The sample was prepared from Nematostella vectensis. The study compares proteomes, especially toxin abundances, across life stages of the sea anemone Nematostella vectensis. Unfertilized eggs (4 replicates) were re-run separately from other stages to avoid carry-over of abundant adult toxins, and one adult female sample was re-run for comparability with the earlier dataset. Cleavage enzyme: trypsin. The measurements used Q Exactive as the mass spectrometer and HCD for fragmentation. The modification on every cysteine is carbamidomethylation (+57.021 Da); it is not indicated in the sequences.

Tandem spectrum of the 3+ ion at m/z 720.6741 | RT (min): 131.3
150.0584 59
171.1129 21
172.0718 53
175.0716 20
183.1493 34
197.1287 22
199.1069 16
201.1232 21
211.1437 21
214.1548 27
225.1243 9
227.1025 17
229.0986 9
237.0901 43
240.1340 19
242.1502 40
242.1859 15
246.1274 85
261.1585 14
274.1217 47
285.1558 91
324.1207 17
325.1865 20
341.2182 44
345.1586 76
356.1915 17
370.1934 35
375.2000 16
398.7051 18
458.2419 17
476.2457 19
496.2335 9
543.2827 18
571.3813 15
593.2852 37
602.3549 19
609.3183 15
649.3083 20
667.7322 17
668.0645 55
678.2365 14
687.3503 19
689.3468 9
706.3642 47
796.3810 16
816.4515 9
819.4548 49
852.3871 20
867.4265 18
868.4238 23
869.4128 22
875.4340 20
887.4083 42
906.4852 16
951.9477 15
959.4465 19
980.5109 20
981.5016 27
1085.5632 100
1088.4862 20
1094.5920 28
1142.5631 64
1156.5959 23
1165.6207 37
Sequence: QLVPTMCGMPLNMHLISSM, probability 90%
Elemental formula: C91H154N24O26S5; Calculated monoisotopic mass: 2159.0070 Da; Share of listed intensity explained: 24%; Cleavages seen: 8 of 18; From protein: Vitellogenin (NEMVEDRAFT_v1g205229, A7S177); Protein's organism: Nematostella vectensis; Stretches of unproven order: Q1-L2, P4-G8, P10-M13, H14-I16
Peak identities:
- 1142.5631: y10
- 150.0584: y1
- 341.2182: b3
- 237.0901: y2
- 887.4083: b8
- 242.1502: b2
- 593.2852: internal-PLNMH
- 214.1548: a2
- 325.1865: internal-PLN
- 687.3503: y6
- 324.1207: y3
- 678.2365: internal-PTMCGM
- 496.2335: internal-LNMH
- 225.1243: b2-NH3